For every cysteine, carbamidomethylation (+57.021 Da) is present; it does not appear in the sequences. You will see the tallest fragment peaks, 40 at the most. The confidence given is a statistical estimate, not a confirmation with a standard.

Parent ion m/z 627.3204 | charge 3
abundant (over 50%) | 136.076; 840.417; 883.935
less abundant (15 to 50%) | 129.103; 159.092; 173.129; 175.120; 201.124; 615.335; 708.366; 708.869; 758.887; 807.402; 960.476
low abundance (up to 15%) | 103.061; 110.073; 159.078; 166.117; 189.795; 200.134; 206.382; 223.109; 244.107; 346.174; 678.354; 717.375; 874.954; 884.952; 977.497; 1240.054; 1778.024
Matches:
1) ISYTGELGWELYHRR [near certain, 99%]
Modified residues: none; Molecular formula: C86H126N24O24; Monoisotopic mass: 1878.9377 Da; Explained intensity: 73%; Bond coverage: 7 of 14; Neutral mass: 1878.939 Da; Order not fixed by the main ion series: G5-E6, L7-H13
Ion assignments: 175.12 (y1 +R), 166.12 (y2²⁺ +R), 615.34 (y9²⁺), 708.37 (y11²⁺ +GE), 758.89 (y12²⁺ +T), 840.42 (y13²⁺ +Y), 883.94 (y14²⁺ +S), 201.12 (b2 +IS), 346.17 (b3-H2O), 173.13 (a2), 159.08 (int. TG), 110.07 (imm H), 136.08 (imm Y), 159.09 (imm W), 708.87 (y11²⁺ isotope)

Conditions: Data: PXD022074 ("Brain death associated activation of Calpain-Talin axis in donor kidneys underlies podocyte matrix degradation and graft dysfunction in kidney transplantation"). Species of origin: Homo sapiens. Sample details: run type: fraction series; material: kidney cortex biopsy, pooled; fraction: gel slice 08. Proteolysis was carried out with trypsin. Instrument = Q Exactive HF.